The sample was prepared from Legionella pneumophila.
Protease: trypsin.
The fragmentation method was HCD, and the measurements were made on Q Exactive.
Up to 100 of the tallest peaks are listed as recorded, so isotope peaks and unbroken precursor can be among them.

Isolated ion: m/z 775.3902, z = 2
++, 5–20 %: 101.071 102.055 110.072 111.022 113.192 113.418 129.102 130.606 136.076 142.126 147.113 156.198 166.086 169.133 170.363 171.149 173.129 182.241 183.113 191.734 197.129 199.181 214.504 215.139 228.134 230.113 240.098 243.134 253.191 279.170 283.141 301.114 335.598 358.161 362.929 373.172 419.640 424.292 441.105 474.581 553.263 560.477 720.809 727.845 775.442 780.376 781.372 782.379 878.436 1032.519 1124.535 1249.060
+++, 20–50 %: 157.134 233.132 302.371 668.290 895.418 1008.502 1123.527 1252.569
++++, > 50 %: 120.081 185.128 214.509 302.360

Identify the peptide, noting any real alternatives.
IAIEDLNIDYQDK
Reliability: very high

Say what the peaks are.
101.071 Q immonium; 102.055 E immonium; 129.102 y1-H2O; 136.076 Y immonium; 147.113 y1; 157.134 a2; 185.128 b2; 358.161 internal IED; 373.172 y3-NH3; 553.263 y4; 668.290 y5; 781.372 y6; 782.379 y6+i; 895.418 y7; 1008.502 y8; 1123.527 y9; 1124.535 y9+i; 1252.569 y10

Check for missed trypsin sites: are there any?
No.